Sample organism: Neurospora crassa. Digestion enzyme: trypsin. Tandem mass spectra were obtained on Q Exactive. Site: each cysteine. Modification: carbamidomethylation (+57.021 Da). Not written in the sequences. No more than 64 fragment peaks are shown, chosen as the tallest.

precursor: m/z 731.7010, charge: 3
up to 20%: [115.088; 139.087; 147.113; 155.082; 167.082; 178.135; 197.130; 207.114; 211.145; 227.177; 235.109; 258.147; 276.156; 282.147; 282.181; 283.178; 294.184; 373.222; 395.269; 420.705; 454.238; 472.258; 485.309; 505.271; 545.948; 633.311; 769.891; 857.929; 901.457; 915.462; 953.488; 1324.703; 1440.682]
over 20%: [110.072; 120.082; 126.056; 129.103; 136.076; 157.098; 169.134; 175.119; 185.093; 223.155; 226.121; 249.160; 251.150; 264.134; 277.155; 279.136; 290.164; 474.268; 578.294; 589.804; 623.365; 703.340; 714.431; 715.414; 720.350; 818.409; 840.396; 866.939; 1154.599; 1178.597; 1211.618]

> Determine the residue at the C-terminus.
R (arginine).

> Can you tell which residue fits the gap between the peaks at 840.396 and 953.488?
Measured gap 113.092 versus residue mass 113.084: a match to leucine or isoleucine (L/I).

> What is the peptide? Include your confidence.
IYSPPPVSSSPQLHNDTTPR [99%]

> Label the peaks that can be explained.
ion	m/z
imm(H)	110.07
imm(Y)	136.08
internal-SP-CO	157.10
internal-SP-H2O	167.08
internal-PV-CO	169.13
y1	175.12
internal-SP	185.09
internal-PV	197.13
internal-LH-CO	223.16
internal-PQ	226.12
a2	249.16
internal-LH	251.15
internal-SPP-H2O	264.13
b2	277.16
internal-SPP	282.15
internal-PPV	294.18
y3	373.22
y7²⁺	420.71
y4	474.27
y10²⁺	589.80
y11²⁺	633.31
y6	703.34
y13²⁺	720.35
y14²⁺	769.89
y15²⁺	818.41
y7	840.40
y16-H2O²⁺	857.93
y16²⁺	866.94
y17²⁺	915.46
y8	953.49
y10	1178.60

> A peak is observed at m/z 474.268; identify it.
The m/z 474.268 peak is y4, meaning the last 4 residues (TTPR), charge 1+.

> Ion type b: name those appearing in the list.
b2.